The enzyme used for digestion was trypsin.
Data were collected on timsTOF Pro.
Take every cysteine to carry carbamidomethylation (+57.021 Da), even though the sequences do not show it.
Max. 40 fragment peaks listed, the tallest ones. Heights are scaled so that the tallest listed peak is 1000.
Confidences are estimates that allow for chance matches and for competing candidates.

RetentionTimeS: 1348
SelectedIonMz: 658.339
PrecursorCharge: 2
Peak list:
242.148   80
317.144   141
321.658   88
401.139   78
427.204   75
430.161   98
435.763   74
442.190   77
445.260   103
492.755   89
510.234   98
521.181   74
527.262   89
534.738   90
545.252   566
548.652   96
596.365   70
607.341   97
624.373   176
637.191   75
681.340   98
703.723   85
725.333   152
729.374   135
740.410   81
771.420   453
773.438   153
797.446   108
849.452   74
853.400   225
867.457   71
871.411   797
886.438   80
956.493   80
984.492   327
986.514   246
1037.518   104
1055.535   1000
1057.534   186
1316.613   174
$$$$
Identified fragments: 445.260 y_4, 771.420 y_7 +PTQ, 886.438 y_8 +D, 317.144 b_3 +STQ, 545.252 b_5 +LD, 871.411 b_8 +PTQ, 984.492 b_9 +L, 1055.535 b_10 +A, 725.333 b_7-18, 853.400 b_8-18, 1037.518 b_10-18, 956.493 a_9, 242.148 int(QL), 442.190 int(DPTQ)
ID: STQLDPTQLAIE, almost certain, 99%
Cleavages seen: 6 of 11
Order taken from the database: S1-Q3, P6-Q8, I11-E12